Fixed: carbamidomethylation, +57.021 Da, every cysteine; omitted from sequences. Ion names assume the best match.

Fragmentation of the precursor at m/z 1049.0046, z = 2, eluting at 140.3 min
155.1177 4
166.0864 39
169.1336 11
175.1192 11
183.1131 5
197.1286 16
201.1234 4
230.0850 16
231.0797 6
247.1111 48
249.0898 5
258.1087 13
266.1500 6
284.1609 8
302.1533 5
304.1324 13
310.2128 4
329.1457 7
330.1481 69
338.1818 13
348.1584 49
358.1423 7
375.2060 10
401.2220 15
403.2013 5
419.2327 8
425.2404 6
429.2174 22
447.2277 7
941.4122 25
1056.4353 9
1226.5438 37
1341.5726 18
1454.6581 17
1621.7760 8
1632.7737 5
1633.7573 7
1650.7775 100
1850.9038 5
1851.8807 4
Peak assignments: y1+ +R 175.1192, y2+ +Y 338.1818, y7+ 941.4122, y8+ +D 1056.4353, y10+ +GI 1226.5438, y11+ +D 1341.5726, y12+ +I 1454.6581, y14+ +PV 1650.7775, y16+ +TV 1850.9038, b2+ +VM(ox) 247.1111, b3+ +T 348.1584, b4+ +V 447.2277, y14-H2O+ 1632.7737, y14-NH3+ 1633.7573, b2-CH4SO+ 183.1131, b3-CH4SO+ 284.1609, b3-H2O+ 330.1481, b4-H2O+ 429.2174, a4+ 419.2327, VP-CO internal 169.1336, VP internal 197.1286, TV internal 201.1234, M(ox)T-H2O internal 231.0797, M(ox)T internal 249.0898, PVI internal 310.2128, PVID internal 425.2404
Candidate sequences:
- VM(ox)TVPVIDGIDSNSWEYR | 0.99
Modifications: oxidation on M2 | Chemical formula: C92H141N23O31S | Calculated monoisotopic mass: 2095.9885 Da | Precursor mass error: +3.0 ppm | Explained intensity: 77% | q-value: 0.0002 | From protein: Probable N-acetylgalactosaminyltransferase 7 (gly-7, O61397) | Residues: 272-289

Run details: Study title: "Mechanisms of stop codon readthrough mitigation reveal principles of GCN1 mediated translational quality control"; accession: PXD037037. The study covers Caenorhabditis elegans and Homo sapiens. Digestion protease: trypsin. MS/MS on Q Exactive HF, fragmentation by HCD.